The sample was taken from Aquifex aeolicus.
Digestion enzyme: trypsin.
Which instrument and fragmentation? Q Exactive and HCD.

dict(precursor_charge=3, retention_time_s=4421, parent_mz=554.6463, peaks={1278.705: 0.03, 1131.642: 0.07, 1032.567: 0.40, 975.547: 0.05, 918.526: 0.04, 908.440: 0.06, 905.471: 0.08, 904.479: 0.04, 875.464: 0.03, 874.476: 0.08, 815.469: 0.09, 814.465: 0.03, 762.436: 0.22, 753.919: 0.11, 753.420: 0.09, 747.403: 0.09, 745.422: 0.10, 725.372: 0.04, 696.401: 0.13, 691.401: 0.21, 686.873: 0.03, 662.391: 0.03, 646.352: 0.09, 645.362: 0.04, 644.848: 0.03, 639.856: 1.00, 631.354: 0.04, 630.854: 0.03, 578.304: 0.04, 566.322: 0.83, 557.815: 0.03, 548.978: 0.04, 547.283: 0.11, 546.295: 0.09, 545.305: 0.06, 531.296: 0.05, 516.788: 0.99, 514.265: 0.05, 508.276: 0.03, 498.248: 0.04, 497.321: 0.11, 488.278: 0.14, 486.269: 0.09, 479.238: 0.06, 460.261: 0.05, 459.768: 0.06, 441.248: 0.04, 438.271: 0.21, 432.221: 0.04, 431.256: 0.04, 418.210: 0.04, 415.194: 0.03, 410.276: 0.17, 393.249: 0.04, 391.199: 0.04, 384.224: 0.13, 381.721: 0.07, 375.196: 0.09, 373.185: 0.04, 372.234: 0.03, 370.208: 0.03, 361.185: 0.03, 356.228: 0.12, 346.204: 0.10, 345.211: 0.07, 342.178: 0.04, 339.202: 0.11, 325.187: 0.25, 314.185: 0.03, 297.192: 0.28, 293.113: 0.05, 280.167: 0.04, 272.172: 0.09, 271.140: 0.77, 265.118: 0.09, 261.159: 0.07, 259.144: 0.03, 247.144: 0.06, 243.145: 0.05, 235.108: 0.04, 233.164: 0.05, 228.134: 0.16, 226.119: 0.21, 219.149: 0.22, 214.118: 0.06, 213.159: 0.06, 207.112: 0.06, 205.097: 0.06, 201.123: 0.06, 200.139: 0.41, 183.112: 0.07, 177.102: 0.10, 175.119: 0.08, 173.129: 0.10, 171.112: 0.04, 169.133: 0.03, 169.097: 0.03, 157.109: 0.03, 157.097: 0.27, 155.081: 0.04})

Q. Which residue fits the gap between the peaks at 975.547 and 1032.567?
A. With a residue mass of 57.021, glycine (G) matches the gap of 57.020.

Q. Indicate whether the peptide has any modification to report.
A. None.

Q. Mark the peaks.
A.
175.12 → y1
272.17 → y2
497.32 → y4
691.40 → y6
346.20 → y6^2
762.44 → y7
381.72 → y7^2
431.26 → y8^2
918.53 → y9
459.77 → y9^2
975.55 → y10
488.28 → y10^2
1032.57 → y11
516.79 → y11^2
1131.64 → y12
566.32 → y12^2
1278.71 → y13
639.86 → y13^2
696.40 → y14^2
753.42 → y15^2
157.10 → b2
271.14 → b3
384.22 → b4
531.30 → b5
157.11 → y1-H2O
508.28 → y11-NH3^2
514.27 → b5-NH3
686.87 → b15-H2O^2
243.15 → a3
356.23 → a4
155.08 → internal GP
171.11 → internal VA
200.14 → internal NI-CO
214.12 → internal VN
219.15 → internal FV-CO
228.13 → internal NI
233.16 → internal IF-CO
247.14 → internal FV
261.16 → internal IF
361.19 → internal FVGG
753.92 → y15^2 M+1

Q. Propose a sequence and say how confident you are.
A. GVNIFVGGGVAHGPKPR
Match confidence: very high, 99%

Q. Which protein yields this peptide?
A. Large ribosomal subunit protein uL4 (rplD, O66432), residues 68 to 84.

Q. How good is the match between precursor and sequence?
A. Compared with the calculated m/z (554.6460), the error amounts to +0.5 ppm.